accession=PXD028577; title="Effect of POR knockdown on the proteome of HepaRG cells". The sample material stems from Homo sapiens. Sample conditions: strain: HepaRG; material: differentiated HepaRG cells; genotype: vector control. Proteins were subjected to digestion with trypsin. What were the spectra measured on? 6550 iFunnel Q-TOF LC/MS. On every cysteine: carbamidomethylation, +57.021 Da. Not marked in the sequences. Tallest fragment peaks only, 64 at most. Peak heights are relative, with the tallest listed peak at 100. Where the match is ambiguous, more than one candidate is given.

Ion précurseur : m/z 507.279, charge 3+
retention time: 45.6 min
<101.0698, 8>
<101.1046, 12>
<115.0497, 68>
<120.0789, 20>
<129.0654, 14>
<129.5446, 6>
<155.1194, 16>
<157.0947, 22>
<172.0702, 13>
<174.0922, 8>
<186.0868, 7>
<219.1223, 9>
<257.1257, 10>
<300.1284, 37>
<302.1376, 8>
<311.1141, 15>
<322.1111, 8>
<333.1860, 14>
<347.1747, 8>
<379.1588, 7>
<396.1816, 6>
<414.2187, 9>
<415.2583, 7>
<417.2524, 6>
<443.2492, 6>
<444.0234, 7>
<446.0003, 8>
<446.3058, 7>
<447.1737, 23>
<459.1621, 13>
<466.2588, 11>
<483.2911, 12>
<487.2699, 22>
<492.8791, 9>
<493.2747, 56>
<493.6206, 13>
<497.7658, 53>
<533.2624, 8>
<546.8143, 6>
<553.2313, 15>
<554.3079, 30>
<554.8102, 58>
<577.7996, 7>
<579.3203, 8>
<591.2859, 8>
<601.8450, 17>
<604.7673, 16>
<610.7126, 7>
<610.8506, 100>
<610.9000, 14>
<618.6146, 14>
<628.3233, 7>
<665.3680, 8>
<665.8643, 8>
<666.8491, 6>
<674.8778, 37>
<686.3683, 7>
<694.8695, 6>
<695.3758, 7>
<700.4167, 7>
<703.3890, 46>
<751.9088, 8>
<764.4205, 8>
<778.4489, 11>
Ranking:
1. (carb)-AGQLLSELFTNRK 45%
2. (carb)-AGQLISELFTNRK 45%
Leucine and isoleucine cannot be told apart here.
Neutral mass: 1518.815 Da
Fragment ions under the best match: 101.07 (imm. Q); 115.05 (b1); 120.08 (imm. F); 172.07 (b2); 186.09 (internal-GQ); 300.13 (b3); 333.19 (y5^2); 396.18 (b4-17); 417.25 (y3); 443.25 (internal-LLSE); 497.77 (y8^2); 554.31 (y9^2); 601.85 (y10-18^2); 610.85 (y10^2); 665.37 (y5); 674.88 (y11^2); 694.87 (y12-17^2); 695.38 (y12-17^2 M+1); 703.39 (y12^2); 778.45 (y6)